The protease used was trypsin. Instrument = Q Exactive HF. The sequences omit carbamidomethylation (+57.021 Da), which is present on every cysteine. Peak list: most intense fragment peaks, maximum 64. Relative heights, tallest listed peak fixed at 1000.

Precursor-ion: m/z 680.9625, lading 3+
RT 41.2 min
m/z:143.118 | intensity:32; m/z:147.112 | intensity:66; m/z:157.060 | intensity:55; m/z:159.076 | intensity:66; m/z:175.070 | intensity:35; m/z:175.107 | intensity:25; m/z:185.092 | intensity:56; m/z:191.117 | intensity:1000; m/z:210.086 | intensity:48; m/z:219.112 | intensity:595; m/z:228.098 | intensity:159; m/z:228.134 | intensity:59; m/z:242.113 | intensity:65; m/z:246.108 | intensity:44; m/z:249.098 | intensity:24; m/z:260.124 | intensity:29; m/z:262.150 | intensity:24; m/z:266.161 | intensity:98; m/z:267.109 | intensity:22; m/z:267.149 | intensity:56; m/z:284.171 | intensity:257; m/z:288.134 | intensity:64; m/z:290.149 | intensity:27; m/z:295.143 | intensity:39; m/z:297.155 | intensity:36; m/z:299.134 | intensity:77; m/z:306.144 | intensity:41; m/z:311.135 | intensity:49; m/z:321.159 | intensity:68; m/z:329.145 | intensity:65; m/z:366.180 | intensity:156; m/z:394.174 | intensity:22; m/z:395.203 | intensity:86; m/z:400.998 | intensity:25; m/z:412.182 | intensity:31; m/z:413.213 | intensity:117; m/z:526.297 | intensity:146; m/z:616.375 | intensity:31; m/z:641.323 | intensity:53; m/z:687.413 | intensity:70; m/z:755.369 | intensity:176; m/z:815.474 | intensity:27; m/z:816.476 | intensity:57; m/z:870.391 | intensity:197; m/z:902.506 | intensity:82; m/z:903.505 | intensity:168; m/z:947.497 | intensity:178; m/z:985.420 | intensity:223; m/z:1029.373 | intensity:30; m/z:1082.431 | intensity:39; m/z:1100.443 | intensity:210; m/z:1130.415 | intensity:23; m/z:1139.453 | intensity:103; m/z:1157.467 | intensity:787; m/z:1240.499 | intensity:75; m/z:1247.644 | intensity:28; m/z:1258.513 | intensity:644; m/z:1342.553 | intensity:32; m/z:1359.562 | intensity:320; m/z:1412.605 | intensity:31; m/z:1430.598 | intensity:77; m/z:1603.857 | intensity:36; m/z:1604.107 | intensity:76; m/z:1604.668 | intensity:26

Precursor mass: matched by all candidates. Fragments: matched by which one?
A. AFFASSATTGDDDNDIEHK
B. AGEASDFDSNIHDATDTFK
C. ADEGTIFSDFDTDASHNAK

AFFASSATTGDDDNDIEHK, labeled A.

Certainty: almost certain, 99%
What each peak is:
147.112  y1
284.171  y2
413.213  y3
526.297  y4
641.323  y5
755.369  y6
870.391  y7
985.420  y8
1100.443  y9
1157.467  y10
1258.513  y11
1359.562  y12
1430.598  y13
1604.668  y15
219.112  b2
366.180  b3
266.161  y2-H2O
395.203  y3-H2O
1082.431  y9-H2O
1139.453  y10-H2O
1240.499  y11-H2O
191.117  a2
157.060  SS-H2O internal
159.076  AS internal
175.070  SS internal
228.098  ASS-H2O internal
242.113  SAT-H2O internal
246.108  ASS internal
249.098  EH-H2O internal
260.124  SAT internal
267.109  EH internal
267.149  FF-CO internal
288.134  FAS-H2O internal
295.143  FF internal
306.144  FAS internal